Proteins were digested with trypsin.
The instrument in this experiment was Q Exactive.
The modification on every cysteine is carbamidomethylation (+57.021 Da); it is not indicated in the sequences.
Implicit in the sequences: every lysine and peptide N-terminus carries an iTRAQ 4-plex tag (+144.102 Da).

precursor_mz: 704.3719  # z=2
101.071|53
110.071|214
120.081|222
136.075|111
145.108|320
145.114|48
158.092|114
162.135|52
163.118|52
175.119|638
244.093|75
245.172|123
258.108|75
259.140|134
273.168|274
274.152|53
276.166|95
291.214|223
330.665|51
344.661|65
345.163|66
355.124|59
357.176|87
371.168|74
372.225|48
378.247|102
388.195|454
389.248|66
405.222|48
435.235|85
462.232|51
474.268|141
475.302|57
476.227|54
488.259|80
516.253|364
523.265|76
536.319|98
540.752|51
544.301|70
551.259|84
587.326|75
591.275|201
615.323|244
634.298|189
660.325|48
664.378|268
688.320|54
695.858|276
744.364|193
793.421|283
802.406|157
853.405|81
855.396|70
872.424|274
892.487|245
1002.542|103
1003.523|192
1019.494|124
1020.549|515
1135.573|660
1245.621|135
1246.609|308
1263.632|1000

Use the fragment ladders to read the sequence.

The 2+ precursor at m/z 704.3719 corresponds to a neutral mass of 1406.729 Da.

With water plus a proton (19.018) as the starting point, the y ladder from the C-terminus reads:
y1 175.119: +156.101 = R
y2 276.166: +101.047 = T
y3 389.248: +113.082 = L/I
y4 536.319: +147.071 = F
y5 664.378: +128.059 = Q
y6 793.421: +129.043 = E
y7 892.487: +99.066 = V
y8 1020.549: +128.062 = Q
y9 1135.573: +115.024 = D
What is left from the last y ion to MH+: 272.16 = Q with the terminal +144.10

The b series goes from the N-terminus, and its starting value is a proton (1.007):
b1 273.168: +272.161 = Q with the terminal +144.10
b2 388.195: +115.027 = D
b3 516.253: +128.058 = Q
b4 615.323: +99.070 = V
b5 744.364: +129.041 = E
b6 872.424: +128.060 = Q
b7 1019.494: +147.070 = F
Between the last b ion and the whole peptide (MH+ - H2O): 370.23 = a gap that this step does not resolve

Sequence matched: QDQVEQFLTR (theoretical mass 1406.728 Da). These steps cannot tell L from I.

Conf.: firm
Assigned peaks: 101.071 = imm(Q), 120.081 = imm(F), 145.108 = tag ion, 158.092 = y1-NH3+, 175.119 = y1+, 244.093 = int(DQ), 245.172 = a1+, 258.108 = int(EQ), 259.140 = y2-NH3+, 273.168 = b1+, 276.166 = y2+, 357.176 = int(QVE), 371.168 = b2-NH3+, 372.225 = y3-NH3+, 388.195 = b2+, 389.248 = y3+, 488.259 = a3+, 516.253 = b3+, 536.319 = y4+, 587.326 = a4+, 615.323 = b4+, 664.378 = y5+, 695.858 = prec-NH3++, 744.364 = b5+, 793.421 = y6+, 855.396 = b6-NH3+, 872.424 = b6+, 892.487 = y7+, 1002.542 = y8-H2O+, 1003.523 = y8-NH3+, 1019.494 = b7+, 1020.549 = y8+, 1135.573 = y9+